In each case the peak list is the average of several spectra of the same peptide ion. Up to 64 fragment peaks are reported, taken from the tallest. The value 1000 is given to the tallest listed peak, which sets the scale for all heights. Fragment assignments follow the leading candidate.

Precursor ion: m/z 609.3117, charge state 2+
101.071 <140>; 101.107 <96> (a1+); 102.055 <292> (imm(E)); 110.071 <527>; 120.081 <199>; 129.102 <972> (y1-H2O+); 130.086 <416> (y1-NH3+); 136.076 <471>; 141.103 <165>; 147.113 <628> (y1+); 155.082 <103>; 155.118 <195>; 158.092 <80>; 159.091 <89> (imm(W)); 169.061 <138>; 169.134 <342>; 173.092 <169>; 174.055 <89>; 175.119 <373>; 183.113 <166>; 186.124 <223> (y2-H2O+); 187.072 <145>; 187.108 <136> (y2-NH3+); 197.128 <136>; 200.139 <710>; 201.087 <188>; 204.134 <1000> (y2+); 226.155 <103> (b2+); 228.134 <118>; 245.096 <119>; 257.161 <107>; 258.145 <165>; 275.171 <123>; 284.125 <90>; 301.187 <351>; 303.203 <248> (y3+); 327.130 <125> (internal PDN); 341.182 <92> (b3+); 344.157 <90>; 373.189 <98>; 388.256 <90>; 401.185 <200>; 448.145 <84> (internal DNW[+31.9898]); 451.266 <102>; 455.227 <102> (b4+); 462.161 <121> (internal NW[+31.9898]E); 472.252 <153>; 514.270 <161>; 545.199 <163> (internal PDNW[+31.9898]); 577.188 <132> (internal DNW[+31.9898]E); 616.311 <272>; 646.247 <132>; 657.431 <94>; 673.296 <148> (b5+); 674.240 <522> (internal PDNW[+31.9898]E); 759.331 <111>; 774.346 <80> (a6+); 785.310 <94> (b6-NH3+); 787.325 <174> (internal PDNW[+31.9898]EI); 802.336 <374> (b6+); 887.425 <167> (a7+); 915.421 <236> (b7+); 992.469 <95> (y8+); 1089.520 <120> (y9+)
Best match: KPDNW[+31.9898]EIVGK
Posterior probability: 0.99
Modifications: dioxidation on W5; Elemental formula: C54H84N14O18; Share of listed intensity explained: 50%; Bond coverage: 9 of 9; Organism: Escherichia coli; Order taken from the database: none

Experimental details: Sample organism: Escherichia coli. Fragmentation method: HCD.